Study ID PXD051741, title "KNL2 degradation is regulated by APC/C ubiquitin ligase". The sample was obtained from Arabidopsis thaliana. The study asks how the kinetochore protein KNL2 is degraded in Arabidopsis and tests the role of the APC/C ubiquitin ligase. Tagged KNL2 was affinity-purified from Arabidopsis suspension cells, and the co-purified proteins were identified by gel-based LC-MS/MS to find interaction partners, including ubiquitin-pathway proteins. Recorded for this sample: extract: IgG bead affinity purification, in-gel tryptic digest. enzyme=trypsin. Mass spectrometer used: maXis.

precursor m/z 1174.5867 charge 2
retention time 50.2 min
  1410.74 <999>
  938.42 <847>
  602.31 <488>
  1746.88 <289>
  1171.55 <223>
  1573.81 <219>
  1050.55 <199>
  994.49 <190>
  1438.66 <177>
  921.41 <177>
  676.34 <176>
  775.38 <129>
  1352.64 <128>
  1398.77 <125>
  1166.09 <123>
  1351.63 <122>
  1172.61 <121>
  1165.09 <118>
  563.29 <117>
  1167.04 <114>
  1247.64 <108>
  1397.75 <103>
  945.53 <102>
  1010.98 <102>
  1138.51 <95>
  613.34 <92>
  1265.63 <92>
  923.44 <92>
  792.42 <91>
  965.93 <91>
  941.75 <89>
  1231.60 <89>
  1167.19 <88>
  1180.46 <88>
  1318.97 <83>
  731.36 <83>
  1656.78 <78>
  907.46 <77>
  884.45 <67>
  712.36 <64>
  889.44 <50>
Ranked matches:
* TM[Oxidation]LGENLYPLVEQLEPESAAK (confidence 0.90)
PTMs: oxidation on M2 | Intensity explained: 53% | Bonds covered: 6 of 20 | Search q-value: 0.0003 | Residues the ladder does not order: T1-M2, L3-L7, P9-V11, E12-L14, P16-K21
Explained peaks: 602.31 -> y6 | 731.36 -> y7 +E | 1410.74 -> y13 | 1573.81 -> y14 +Y | 1050.55 -> y19++ | 775.38 -> b7 | 938.42 -> b8 +Y | 1247.64 -> b11 +PLV | 1746.88 -> b15 | 921.41 -> b8-NH3 | 1166.09 -> precursor-NH3++